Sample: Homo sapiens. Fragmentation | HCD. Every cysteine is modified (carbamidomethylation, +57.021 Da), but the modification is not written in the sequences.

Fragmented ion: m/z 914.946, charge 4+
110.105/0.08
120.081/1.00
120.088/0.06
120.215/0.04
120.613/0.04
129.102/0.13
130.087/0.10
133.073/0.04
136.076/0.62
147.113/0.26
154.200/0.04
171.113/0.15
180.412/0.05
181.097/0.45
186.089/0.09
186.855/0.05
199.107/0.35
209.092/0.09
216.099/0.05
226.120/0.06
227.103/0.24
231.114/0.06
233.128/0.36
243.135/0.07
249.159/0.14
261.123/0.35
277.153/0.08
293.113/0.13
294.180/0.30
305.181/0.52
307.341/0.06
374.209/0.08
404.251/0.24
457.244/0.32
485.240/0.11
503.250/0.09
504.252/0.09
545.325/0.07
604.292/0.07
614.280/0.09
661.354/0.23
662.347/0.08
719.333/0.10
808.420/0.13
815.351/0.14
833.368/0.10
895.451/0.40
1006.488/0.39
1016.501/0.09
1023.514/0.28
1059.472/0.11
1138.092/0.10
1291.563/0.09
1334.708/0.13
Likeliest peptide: EPLYENSPEFTPYLETNLGQPTIQSFEQVGTK 90%
Molecular formula: C165H246N38O56 | Calculated mass: 3655.7570 Da | Protein: Tissue factor (F3, P13726) | Position in protein: 123-154
Fragment annotation: 120.081 [F immonium], 136.076 [Y immonium], 305.181 [y3], 895.451 [y8], 1006.488 [y9-NH3], 233.128 [PY-CO internal], 261.123 [PY internal], 199.107 [a2], 1023.514 [y9], 147.113 [y1], 404.251 [y4], 227.103 [b2], 661.354 [y6], 171.113 [LG internal], 815.351 [b7-H2O], 249.159 [LY-CO internal], 293.113 [YE internal], 129.102 [y1-H2O], 1334.708 [y12], 808.420 [y7], 1059.472 [b9], 485.240 [b4-H2O], 833.368 [b7], 130.087 [y1-NH3], 503.250 [b4], 186.089 [GQ internal], 209.092 [b2-H2O], 614.280 [b5-H2O], 374.209 [PLY internal], 277.153 [LY internal], 243.135 [LE internal], 226.120 [QP internal], 216.099 [TN internal]